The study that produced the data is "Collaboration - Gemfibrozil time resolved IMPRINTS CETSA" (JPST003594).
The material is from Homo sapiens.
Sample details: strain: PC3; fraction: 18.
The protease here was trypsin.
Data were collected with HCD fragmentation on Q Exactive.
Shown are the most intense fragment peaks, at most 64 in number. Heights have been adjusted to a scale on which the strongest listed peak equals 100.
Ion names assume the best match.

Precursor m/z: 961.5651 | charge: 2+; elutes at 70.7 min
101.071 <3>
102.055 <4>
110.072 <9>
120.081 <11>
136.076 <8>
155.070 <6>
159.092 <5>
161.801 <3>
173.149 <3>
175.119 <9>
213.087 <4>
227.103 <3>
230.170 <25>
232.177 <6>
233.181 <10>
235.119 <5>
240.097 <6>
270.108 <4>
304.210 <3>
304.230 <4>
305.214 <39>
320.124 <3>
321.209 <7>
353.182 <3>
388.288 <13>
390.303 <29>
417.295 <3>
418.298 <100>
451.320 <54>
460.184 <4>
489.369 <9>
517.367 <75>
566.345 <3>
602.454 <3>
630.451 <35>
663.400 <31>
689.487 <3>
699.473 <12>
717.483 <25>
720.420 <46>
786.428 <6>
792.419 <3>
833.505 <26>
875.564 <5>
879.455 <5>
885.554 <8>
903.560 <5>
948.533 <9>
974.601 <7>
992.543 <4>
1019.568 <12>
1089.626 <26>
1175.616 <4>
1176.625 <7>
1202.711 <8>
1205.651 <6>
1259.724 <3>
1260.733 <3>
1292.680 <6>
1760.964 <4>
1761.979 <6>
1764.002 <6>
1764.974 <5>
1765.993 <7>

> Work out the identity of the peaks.
451.32 [y1], 566.35 [y2], 663.40 [y3], 720.42 [y4], 833.51 [y5], 948.53 [y6], 1019.57 [y7], 1205.65 [y8], 1292.68 [y9], 418.30 [b1], 517.37 [b2], 630.45 [b3], 717.48 [b4], 903.56 [b5], 974.60 [b6], 1089.63 [b7], 1202.71 [b8], 1259.72 [b9], 699.47 [b4-H2O], 885.55 [b5-H2O], 390.30 [a1], 489.37 [a2], 602.45 [a3], 689.49 [a4], 875.56 [a5], 213.09 [internal PD], 270.11 [internal GPD], 460.18 [internal SWAD], 159.09 [imm W], 305.21 [tag ion], 1260.73 [b9 isotope]

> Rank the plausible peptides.
1. (tmtpro)-LVLSWADLGPDK(tmtpro), 99%